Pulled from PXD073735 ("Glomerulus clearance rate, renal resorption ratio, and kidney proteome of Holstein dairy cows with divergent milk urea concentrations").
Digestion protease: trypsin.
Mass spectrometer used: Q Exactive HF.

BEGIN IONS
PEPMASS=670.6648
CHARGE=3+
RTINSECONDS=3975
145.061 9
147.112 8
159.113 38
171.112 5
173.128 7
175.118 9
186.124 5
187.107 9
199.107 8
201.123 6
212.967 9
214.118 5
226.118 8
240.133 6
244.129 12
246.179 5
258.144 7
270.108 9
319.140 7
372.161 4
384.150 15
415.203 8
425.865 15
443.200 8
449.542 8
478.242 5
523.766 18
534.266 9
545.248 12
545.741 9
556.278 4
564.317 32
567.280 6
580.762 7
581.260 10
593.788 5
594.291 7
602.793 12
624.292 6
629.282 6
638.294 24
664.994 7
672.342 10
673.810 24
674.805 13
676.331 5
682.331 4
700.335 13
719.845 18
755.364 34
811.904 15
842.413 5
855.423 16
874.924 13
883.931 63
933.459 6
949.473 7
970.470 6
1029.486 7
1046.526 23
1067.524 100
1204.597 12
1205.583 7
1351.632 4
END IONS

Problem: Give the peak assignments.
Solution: {"y1": 175.118, "y4": 567.280, "y6": 842.413, "y7": 970.470, "y8": 1067.524, "y8^2": 534.266, "y9^2": 602.793, "y10^2": 676.331, "y11^2": 719.845, "y12^2": 755.364, "y13^2": 811.904, "y14^2": 855.423, "y15^2": 883.931, "y16^2": 933.459, "b2": 145.061, "b3": 244.129, "y9-18^2": 593.788, "y15-18^2": 874.924, "b3-18": 226.118, "precursor-17^3": 664.994, "internal SL-28": 173.128, "internal SL": 201.123, "internal GVG": 214.118, "internal GSL-18": 240.133, "internal GSL": 258.144, "internal ASFH": 443.200, "y9-18^2 iso1": 594.291}

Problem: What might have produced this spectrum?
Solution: SGVGSLASFHPQQFQYTR
Confidence in the match: secure